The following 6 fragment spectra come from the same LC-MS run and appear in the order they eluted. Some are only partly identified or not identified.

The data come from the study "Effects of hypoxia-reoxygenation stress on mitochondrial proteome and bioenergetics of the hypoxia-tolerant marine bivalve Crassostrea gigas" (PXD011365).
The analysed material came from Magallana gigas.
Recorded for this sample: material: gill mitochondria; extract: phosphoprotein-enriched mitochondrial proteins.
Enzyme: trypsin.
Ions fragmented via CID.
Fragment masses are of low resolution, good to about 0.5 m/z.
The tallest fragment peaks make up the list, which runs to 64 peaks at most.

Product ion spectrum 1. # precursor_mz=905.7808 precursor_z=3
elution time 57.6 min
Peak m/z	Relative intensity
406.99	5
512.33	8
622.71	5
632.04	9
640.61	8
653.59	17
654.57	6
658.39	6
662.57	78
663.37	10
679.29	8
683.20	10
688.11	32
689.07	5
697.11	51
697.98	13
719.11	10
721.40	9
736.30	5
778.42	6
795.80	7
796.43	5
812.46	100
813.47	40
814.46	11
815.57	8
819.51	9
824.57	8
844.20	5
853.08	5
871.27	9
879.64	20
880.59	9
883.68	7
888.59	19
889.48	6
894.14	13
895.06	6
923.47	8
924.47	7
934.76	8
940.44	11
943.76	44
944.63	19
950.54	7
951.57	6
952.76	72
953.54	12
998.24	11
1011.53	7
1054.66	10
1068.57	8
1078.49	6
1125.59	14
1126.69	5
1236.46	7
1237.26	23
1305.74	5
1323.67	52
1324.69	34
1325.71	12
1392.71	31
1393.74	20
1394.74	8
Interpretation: no confident match
Neutral mass: 2714.321 Da

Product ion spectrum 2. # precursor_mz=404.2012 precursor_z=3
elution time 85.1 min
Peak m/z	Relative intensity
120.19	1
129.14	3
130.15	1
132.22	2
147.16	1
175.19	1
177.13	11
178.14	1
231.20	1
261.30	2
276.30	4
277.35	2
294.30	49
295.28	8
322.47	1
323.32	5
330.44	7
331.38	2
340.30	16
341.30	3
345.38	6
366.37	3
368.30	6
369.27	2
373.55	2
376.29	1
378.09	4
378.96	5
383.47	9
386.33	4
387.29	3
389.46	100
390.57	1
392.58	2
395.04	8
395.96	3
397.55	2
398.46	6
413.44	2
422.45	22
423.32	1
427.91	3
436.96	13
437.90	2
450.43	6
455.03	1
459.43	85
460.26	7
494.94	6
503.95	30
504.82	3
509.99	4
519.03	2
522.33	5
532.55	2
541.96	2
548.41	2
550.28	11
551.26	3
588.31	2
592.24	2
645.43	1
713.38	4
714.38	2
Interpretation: (cam)-FYSPHIDFK
Assignment confidence: 0.75
Lower-ranked matches: another sequence or form - 0.25
Neutral mass: 1209.582 Da
Matched peaks:
m/z 177.13: a1
m/z 294.30: y2
m/z 340.30: a2
m/z 345.38: b5(2+)
m/z 368.30: b2
m/z 369.27: b2 iso1
m/z 378.96: y6(2+)
m/z 422.45: y7(2+)
m/z 459.43: b7(2+)
m/z 503.95: y8(2+)
m/z 522.33: y4

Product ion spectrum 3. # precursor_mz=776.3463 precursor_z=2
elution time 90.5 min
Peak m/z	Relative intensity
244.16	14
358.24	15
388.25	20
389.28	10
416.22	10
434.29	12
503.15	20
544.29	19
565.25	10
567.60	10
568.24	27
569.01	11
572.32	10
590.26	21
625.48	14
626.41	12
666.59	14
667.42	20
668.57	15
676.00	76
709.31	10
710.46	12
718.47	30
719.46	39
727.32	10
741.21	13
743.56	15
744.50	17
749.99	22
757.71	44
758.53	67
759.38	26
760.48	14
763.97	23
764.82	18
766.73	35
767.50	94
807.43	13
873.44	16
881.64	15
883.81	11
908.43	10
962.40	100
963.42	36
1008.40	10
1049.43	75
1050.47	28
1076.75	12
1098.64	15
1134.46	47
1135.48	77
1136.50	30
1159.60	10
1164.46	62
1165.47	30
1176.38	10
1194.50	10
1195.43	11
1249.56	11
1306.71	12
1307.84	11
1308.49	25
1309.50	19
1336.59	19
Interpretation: NSWDSPFC(pam)SVNPK
Assignment confidence: 0.75
Lower-ranked matches: another sequence or form - 0.25
Neutral mass: 1550.678 Da
Matched peaks:
m/z 244.16: y2
m/z 358.24: y3
m/z 388.25: b3
m/z 503.15: b4
m/z 544.29: y5
m/z 590.26: b5
m/z 676.00: y11(2+)
m/z 718.47: y6
m/z 719.46: y12(2+)
m/z 767.50: prec-H2O(2+)
m/z 962.40: y8
m/z 963.42: y8 iso1
m/z 1008.40: b8
m/z 1049.43: y9
m/z 1050.47: y9 iso1
m/z 1164.46: y10
m/z 1165.47: y10 iso1
m/z 1176.38: b10-H2O
m/z 1194.50: b10
m/z 1308.49: b11
m/z 1309.50: b11 iso1

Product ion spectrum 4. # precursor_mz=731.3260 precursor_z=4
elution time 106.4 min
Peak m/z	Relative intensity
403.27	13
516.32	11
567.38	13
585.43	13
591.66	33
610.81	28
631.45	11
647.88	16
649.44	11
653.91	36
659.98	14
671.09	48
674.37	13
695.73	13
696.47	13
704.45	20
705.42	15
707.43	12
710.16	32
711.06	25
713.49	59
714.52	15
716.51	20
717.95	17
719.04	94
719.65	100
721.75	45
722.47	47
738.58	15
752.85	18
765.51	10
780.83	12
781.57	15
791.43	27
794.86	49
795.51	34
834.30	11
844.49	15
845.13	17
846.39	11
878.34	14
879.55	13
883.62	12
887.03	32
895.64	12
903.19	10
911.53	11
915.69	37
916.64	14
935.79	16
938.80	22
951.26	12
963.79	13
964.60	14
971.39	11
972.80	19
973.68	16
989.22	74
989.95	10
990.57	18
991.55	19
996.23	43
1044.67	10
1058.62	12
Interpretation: C(cam)IELDC(cam)WDGPDGYPSIYHGHTLTSK via the M+1 peak
Assignment confidence: 0.90
Backbone bonds with an ion: 7 of 24
Neutral mass: 2921.275 Da (M+1 peak)
Matched peaks:
m/z 403.27: b3
m/z 516.32: b4
m/z 591.66: y16(3+)
m/z 671.09: y12(2+)
m/z 710.16: b12(2+)
m/z 780.83: y14(2+)
m/z 791.43: b13(2+) or b6
m/z 883.62: b15(2+) or y23(3+)
m/z 887.03: y16(2+)
m/z 915.69: y17(2+)

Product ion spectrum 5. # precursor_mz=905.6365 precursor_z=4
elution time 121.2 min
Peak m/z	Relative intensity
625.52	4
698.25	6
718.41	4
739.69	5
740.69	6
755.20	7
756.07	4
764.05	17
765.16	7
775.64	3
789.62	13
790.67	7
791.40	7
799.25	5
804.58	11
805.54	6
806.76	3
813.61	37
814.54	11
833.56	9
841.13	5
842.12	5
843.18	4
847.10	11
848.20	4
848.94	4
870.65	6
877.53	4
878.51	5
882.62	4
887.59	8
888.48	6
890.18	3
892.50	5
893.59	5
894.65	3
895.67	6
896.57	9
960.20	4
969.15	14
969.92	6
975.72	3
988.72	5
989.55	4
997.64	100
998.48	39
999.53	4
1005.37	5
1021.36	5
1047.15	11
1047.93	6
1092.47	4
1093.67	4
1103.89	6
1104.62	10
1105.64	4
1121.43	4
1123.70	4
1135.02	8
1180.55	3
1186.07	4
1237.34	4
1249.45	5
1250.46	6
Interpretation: SEGDFDHWFGAYNVGEDDVNNASPEEAEAYRK via the M+1 peak
Assignment confidence: 0.50
Lower-ranked matches: SEGDFDHWFGAYNVGEDDVNN(deam)ASPEEAEAYRK - 0.10; SEGDFDHWFGAYN(deam)VGEDDVNNASPEEAEAYRK - 0.10; SEGDFDHWFGAYNVGEDDVN(deam)NASPEEAEAYRK - 0.10; another sequence or form - 0.20
Neutral mass: 3618.517 Da (M+1 peak)
Matched peaks (first sequence):
m/z 764.05: b13(2+)
m/z 789.62: y14(2+)
m/z 813.61: b14(2+)
m/z 833.56: y23(3+)
m/z 847.10: y15(2+)
m/z 969.15: y17(2+)
m/z 997.64: y18(2+)
m/z 1047.15: y19(2+)
m/z 1092.47: y9
m/z 1121.43: b9
m/z 1135.02: y30(3+)
m/z 1249.45: b11

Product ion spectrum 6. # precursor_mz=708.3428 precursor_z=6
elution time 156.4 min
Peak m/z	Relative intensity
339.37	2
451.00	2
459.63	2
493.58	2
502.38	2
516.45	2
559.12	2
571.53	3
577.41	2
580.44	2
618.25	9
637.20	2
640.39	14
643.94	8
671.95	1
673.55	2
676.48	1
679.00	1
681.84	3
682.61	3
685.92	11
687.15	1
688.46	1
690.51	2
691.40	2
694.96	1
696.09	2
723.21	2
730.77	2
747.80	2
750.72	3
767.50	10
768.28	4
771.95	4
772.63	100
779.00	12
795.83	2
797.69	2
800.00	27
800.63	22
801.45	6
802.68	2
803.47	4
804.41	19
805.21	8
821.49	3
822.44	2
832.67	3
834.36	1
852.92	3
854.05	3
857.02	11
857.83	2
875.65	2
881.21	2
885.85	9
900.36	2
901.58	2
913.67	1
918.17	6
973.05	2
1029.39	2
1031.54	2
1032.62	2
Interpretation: AATIGYEDPIQPTFNSTTHSYHSVMEEIMTQINHRPK via the M+1 peak
Assignment confidence: 0.55
Lower-ranked matches: another sequence or form - 0.45
Neutral mass: 4244.013 Da (M+1 peak)
Matched peaks:
m/z 803.47: b8-H2O
m/z 821.49: b8
m/z 822.44: b8 iso1
m/z 900.36: b9-H2O